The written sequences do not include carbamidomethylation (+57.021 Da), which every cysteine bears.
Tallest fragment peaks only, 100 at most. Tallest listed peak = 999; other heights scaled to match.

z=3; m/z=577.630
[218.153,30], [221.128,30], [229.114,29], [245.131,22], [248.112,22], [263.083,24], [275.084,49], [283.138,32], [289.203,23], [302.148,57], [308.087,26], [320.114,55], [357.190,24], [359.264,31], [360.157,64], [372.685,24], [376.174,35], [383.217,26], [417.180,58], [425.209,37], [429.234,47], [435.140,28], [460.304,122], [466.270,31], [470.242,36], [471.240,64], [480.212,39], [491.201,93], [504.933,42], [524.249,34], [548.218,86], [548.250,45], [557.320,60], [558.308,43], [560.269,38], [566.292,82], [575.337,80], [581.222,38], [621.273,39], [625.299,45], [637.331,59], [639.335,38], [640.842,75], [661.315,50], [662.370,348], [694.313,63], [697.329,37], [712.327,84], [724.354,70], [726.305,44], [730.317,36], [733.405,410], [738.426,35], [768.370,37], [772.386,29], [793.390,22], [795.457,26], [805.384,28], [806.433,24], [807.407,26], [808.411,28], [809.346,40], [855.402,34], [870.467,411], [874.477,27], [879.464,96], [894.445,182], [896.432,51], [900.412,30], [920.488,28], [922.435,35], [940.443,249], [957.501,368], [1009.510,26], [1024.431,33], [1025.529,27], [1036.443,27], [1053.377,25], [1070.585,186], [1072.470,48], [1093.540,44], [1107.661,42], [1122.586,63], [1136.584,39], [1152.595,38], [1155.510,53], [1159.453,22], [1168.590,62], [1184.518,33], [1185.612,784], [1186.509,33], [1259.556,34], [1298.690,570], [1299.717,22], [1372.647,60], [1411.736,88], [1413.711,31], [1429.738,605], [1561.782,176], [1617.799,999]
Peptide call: LGMMIDLSHASDTLVK (0.99)
Calculated mass: 1729.8743 Da; Bond coverage: 12 of 15; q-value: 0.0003; From protein: Dipeptidase 3 (Dpep3, Q9DA79); Position in protein: 258-273; Species: Mus musculus; Precursor neutral mass: 1729.868 Da
Identified fragments: 359.26 [y3] | 460.30 [y4] | 575.34 [y5] | 662.37 [y6] | 733.41 [y7] | 870.47 [y8] | 957.50 [y9] | 1070.59 [y10] | 1185.61 [y11] | 1298.69 [y12] | 1429.74 [y13] | 1617.80 [y15] | 302.15 [b3] | 661.32 [b6] | 557.32 [y5-H2O] | 558.31 [y5-NH3] | 470.24 [y9-H2O²⁺] | 1168.59 [y11-NH3] | 640.84 [y12-H2O²⁺] | 1411.74 [y13-H2O] | 772.39 [y14-NH3²⁺] | 245.13 [MI internal] | 360.16 [MID internal] | 376.17 [MMI internal] | 429.23 [IDLS internal] | 491.20 [MMID internal]

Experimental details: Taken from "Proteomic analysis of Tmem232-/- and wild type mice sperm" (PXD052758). Sample source (organism): Mus musculus. Sample details: material: sperm from caudal epididymis; time: 8 weeks old; multiplexed genotypes: Tmem232 knockout and wild type. The proteins were cleaved with trypsin. Acquisition instrument: timsTOF Pro. These are deconvoluted peaks, so an ion of higher charge, the precursor included, can appear at its 1+ m/z.